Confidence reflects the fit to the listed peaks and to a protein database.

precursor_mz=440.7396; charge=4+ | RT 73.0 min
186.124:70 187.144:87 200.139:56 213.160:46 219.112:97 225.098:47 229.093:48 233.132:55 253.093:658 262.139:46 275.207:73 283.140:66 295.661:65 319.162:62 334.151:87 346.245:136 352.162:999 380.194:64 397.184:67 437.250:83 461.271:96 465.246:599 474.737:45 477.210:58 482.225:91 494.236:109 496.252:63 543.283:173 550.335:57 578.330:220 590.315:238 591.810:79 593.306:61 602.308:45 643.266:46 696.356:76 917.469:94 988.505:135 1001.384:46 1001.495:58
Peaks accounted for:
mz,ion
275.207,y2 +KK
346.245,y3 +A
461.271,y4 +D
590.315,y5 +E
295.661,y5^2+
917.469,y8 +NNV
988.505,y9 +A
543.283,y10^2+ +P
591.810,y11^2+ +P
253.093,b2 +DH
352.162,b3 +V
465.246,b4 +I
578.330,b5 +I
334.151,b3-H2O
225.098,a2
437.250,a4
550.335,a5
200.139,internal-AK
213.160,internal-VI
229.093,internal-NN
283.140,internal-PAN
380.194,internal-PPAN
397.184,internal-PANN
494.236,internal-PPANN
496.252,internal-PANNV
593.306,internal-PPANNV
Match: DHVIIPPANNVEDAKK - 99%
Chemical formula: C77H126N22O25; Theoretical neutral mass: 1758.9264 Da; Precursor error: +1.6 ppm; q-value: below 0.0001; Protein: Peroxiredoxin (CT1747, Q8KBN8); Protein positions: 176-191; Precursor neutral mass: 1758.929 Da; Order taken from the database: D1-H2, N9-V11

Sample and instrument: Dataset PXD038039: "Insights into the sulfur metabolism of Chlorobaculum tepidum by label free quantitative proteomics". The specimen is from Chlorobaculum tepidum TLS. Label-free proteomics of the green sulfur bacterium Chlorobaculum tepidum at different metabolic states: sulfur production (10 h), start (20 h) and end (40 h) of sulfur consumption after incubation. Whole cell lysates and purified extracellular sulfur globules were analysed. Experimental condition: material: whole cell lysate; time: 20 hours post incubation. The digest was prepared with trypsin. Fragmented by HCD.